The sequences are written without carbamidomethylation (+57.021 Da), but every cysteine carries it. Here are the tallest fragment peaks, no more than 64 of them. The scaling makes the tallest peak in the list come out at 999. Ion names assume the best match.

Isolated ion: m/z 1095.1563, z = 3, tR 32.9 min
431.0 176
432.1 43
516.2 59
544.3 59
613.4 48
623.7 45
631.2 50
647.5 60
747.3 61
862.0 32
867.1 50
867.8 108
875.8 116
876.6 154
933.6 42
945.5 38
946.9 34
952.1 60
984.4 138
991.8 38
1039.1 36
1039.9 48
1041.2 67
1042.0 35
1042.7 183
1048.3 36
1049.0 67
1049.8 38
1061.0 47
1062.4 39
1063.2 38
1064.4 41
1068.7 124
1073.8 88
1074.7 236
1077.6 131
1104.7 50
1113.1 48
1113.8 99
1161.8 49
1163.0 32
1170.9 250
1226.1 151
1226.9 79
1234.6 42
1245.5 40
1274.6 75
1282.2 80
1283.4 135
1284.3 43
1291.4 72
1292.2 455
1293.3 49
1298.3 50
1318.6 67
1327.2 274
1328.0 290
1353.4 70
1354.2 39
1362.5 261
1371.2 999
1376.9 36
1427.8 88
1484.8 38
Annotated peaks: 647.5 y5, 1245.5 y10, 875.8 y14^2, 933.6 y15^2 +D, 1113.1 y18^2 +EET, 1170.9 y19^2 +D, 1234.6 y20^2 +Q, 1327.2 y22^2 +AN, 1484.8 y25^2 +DLS, 431.0 b4, 544.3 b5 +L, 631.2 b6 +S, 984.4 y16^2 or y25-H2O^3, 432.1 b4 13C
Top candidate: [Gln->pyro-Glu]-QGM[Oxidation]DLSANQDEETDQETFQLEIDRDTKK (99%)
Calculated monoisotopic mass: 3282.4470 Da | Matched intensity: 21% | Cleavages seen: 11 of 27 | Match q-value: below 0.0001 | Taxon: Homo sapiens | Measured neutral mass: 3282.447 Da | Residues whose order the peaks leave open: Q1-M3, A7-N8, E11-T13, Q15-F18, Q19-D23, R24-K28

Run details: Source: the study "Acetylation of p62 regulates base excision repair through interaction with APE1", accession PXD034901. Sampled organism(s): Homo sapiens. Digested with trypsin. The instrument in this experiment was LTQ Orbitrap Elite; ions were fragmented by CID. Expect fragment mass errors of up to 0.5 m/z.